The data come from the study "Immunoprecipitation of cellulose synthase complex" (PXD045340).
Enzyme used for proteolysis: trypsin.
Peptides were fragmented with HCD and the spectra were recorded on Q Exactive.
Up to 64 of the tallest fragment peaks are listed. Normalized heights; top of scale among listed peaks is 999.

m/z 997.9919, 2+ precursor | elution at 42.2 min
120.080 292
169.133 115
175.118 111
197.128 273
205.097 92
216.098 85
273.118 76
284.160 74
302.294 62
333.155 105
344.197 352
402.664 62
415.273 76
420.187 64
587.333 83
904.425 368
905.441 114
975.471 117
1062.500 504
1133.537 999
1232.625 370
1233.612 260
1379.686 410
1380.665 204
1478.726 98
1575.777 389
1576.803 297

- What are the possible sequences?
  1) FGQSPVFVASAGMENGGLAR (confidence 99%)

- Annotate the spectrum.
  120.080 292 imm(F)
169.133 115 internal PV-CO
175.118 111 y1
197.128 273 internal PV
205.097 92 b2
216.098 85 internal QS
273.118 76 internal GQS
284.160 74 internal SPV
302.294 62 ?
333.155 105 b3
344.197 352 internal PVF
402.664 62 ?
415.273 76 ?
420.187 64 b4
587.333 83 y6
904.425 368 y9
905.441 114 ?
975.471 117 y10
1062.500 504 y11
1133.537 999 y12
1232.625 370 y13
1233.612 260 ?
1379.686 410 y14
1380.665 204 ?
1478.726 98 y15
1575.777 389 y16
1576.803 297 ?

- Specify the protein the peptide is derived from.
  Cellulose synthase A catalytic subunit 5 [UDP-forming] (CESA5, Q8L778), residues 712 to 731 (shared; other genes: 2).

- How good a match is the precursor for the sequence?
  Calculated m/z: 997.9913; error: +0.6 ppm.

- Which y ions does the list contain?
  y1, y6, y9, y10, y11, y12, y13, y14, y15 and y16.

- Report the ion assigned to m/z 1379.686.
  The peak at m/z 1379.686 belongs to y14, i.e. the last 14 residues (FVASAGMENGGLAR), charge 1+.